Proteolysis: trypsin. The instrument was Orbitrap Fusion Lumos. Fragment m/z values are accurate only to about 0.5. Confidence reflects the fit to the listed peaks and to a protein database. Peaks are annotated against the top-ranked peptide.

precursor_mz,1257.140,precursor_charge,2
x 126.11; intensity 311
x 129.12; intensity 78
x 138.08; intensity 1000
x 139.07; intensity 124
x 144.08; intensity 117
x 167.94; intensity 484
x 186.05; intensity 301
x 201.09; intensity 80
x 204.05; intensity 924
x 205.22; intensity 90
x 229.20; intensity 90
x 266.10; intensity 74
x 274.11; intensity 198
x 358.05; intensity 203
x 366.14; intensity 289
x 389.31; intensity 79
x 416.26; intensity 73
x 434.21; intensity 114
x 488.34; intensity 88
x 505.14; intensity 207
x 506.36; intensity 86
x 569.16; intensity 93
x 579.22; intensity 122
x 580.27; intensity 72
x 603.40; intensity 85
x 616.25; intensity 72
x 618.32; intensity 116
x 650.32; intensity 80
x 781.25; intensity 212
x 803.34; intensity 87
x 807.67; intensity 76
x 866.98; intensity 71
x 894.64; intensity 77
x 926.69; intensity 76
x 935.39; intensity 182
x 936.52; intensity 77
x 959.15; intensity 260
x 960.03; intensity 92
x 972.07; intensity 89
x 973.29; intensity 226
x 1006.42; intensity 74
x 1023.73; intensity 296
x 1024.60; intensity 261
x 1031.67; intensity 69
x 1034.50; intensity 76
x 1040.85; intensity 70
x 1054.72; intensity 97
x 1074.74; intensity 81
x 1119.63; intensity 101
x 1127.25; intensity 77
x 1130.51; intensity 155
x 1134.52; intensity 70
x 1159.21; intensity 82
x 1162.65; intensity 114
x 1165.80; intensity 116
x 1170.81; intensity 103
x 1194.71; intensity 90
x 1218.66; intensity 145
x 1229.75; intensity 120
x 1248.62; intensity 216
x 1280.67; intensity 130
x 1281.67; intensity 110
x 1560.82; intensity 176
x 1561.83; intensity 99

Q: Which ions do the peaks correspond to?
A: y4 = 389.31, y5 +V = 488.34, y6 +D = 603.40, y8 +SL = 803.34, y11 +C[Carbamidomethyl]GV = 1119.63, y12 +V = 1218.66, y16 = 1560.82, y18++ +TA = 866.98, b2 +DI = 229.20, b3 +E = 358.05, b4 +F = 505.14, b5 +I = 618.32, b6 +Y = 781.25, y1-H2O = 129.12, b8-H2O = 935.39, a2 = 201.09, b8-H2O 13C = 936.52, y16 13C = 1561.83

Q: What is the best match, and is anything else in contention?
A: DIEFIYTAPSSAVC[Carbamidomethyl]GVSLDVGGKK
P(correct): 90%
Could also be: none close

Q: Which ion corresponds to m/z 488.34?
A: m/z 488.34 is due to y5, that is, the last 5 residues (VGGKK), charge 1+.